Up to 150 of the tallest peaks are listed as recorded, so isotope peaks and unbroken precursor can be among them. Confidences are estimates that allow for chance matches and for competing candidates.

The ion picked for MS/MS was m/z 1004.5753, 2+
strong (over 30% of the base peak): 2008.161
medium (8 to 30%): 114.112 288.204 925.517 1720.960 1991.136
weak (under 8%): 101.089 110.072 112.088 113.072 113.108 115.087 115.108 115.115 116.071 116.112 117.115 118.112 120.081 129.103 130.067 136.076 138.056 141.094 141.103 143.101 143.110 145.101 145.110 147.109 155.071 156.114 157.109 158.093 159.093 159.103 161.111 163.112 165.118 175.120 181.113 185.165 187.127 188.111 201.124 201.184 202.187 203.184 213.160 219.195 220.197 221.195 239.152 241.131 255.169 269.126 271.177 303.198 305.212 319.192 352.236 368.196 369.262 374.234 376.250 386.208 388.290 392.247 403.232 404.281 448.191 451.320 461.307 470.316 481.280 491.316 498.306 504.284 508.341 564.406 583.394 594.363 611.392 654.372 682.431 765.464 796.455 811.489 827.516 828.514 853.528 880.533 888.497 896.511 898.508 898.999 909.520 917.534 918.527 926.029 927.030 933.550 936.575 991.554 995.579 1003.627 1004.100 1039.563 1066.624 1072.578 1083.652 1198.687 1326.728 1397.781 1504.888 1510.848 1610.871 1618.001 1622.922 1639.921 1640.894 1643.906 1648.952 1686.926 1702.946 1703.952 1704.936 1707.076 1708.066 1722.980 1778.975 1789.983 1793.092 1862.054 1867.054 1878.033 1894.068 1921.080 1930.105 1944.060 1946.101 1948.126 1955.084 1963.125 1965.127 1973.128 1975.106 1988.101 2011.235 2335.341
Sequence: LVREIAQDFK[iTRAQ8plex]TDLR (90%)
Modified residues: an iTRAQ 8-plex tag on K10 | Formula: C82[13C]7H150N25[15N]O26 | Calculated mass: 2007.1420 Da | Precursor mass error: -3.0 ppm | Matched intensity: 71% | Backbone bonds with an ion: 12 of 13 | Measured neutral mass: 2007.136 Da | Stretches of unproven order: L1-V2
Interpreted peaks: [(2008.16, "precursor"), (288.20, "y2"), (1720.96, "b12"), (114.11, "tag reporter"), (925.52, "b8"), (1083.65, "y6"), (118.11, "tag reporter"), (117.12, "tag reporter"), (113.11, "tag reporter"), (116.11, "tag reporter"), (175.12, "y1"), (115.11, "tag reporter"), (995.58, "precursor-H2O^2+"), (305.21, "cleaved tag"), (369.26, "b3"), (498.31, "b4"), (481.28, "b4-NH3"), (1397.78, "y9"), (1504.89, "b10"), (185.17, "a2"), (271.18, "y2-NH3"), (112.09, "R-NH3 immonium"), (1510.85, "y10"), (158.09, "y1-NH3"), (796.46, "int DFK[iTRAQ8plex]T"), (1778.98, "y12-NH3"), (213.16, "b2"), (1702.95, "b12-H2O"), (682.43, "b6"), (1198.69, "y7"), (611.39, "b5"), (115.12, "tag reporter"), (403.23, "y3"), (1703.95, "b12-H2O 13C"), (352.24, "b3-NH3"), (898.51, "y12^2+"), (157.11, "y1-H2O"), (594.36, "b5-NH3"), (504.28, "y4"), (1072.58, "b9"), (917.53, "b13^2+"), (936.58, "y5"), (1878.03, "y13-NH3"), (386.21, "y3-NH3"), (583.39, "a5"), (1066.62, "y6-NH3"), (1326.73, "y8")]

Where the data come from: The material is from Homo sapiens. Experimental condition: material: wound scraping; clinical group: neuropathic diabetic foot ulcer. Enzyme: trypsin. Measured on Q Exactive. Fragments with a clear isotope pattern were recalculated as singly charged ions.